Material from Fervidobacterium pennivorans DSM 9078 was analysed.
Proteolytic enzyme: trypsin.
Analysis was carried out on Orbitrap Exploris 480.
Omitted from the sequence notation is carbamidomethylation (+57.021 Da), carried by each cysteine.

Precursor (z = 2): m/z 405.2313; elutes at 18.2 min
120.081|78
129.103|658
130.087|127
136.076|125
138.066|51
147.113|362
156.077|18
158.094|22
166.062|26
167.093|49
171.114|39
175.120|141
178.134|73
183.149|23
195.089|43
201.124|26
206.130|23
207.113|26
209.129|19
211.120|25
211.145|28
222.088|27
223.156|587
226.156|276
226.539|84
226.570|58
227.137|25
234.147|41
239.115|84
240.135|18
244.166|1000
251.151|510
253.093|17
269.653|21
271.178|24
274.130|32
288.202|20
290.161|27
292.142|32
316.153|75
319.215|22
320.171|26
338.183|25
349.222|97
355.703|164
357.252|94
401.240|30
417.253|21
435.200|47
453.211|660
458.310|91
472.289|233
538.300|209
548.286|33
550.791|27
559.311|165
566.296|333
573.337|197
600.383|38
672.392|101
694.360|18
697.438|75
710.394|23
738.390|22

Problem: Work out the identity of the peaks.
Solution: 147.113 y1 +K | 244.166 y2 +P | 357.252 y3 +I | 559.311 y5 +SD | 672.392 y6 +I | 251.151 b2 +HI | 338.183 b3 +S | 453.211 b4 +D | 566.296 b5 +I | 129.103 y1-H2O | 130.087 y1-NH3 | 226.156 y2-H2O | 227.137 y2-NH3 | 320.171 b3-H2O | 435.200 b4-H2O | 548.286 b5-H2O | 223.156 a2 | 538.300 a5 | 183.149 int(IP-CO) | 201.124 int(IS) | 211.145 int(IP) | 316.153 int(ISD)

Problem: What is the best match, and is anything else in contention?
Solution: HISDIPK
Assignment confidence: near certain

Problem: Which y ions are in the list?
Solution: y1, y2, y3, y5 and y6.

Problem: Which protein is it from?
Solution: Probable septum site-determining protein MinC (minC, H9UD30), residues 55 to 61.

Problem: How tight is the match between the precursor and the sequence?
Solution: Computed m/z 405.2294, giving +4.6 ppm error.